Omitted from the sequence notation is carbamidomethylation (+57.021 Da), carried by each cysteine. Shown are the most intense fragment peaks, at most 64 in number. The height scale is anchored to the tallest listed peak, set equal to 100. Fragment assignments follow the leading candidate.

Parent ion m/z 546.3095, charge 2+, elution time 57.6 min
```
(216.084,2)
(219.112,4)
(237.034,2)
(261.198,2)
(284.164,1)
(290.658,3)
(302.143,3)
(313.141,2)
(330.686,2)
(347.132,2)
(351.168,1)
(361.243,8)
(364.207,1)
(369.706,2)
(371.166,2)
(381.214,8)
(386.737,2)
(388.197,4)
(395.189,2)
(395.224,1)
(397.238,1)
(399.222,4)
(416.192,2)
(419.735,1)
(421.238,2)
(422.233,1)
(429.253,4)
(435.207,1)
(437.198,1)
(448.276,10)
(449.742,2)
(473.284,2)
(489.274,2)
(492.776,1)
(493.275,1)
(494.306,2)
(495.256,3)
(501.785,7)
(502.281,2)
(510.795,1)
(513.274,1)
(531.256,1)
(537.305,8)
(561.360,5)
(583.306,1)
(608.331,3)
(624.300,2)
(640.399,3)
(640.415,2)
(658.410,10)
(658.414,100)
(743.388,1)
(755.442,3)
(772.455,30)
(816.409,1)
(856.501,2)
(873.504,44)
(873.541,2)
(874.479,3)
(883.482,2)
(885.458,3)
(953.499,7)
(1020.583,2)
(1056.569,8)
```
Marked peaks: {"361.24": "y3", "448.28": "y4", "561.36": "y5", "658.41": "y6", "772.46": "y7", "873.50": "y8", "1020.58": "y9", "510.80": "y9++", "219.11": "b2", "531.26": "b5", "640.40": "y6-H2O", "501.79": "y9-H2O++", "502.28": "y9-NH3++", "416.19": "b4-H2O", "537.31": "precursor-H2O++", "399.22": "int(PIST)"}
Peptide: AFTNPISTLK
Reliability: 0.99
PTMs: none
Chemical formula: C50H82N12O15
Matched intensity: 66%
Cleavages seen: 7 of 9
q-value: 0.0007
Precursor neutral mass: 1090.604 Da

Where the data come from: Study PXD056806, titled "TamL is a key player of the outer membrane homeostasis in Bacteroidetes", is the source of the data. Organism of origin: Flavobacterium johnsoniae. Protease used: trypsin. Instrument for these spectra: timsTOF Pro.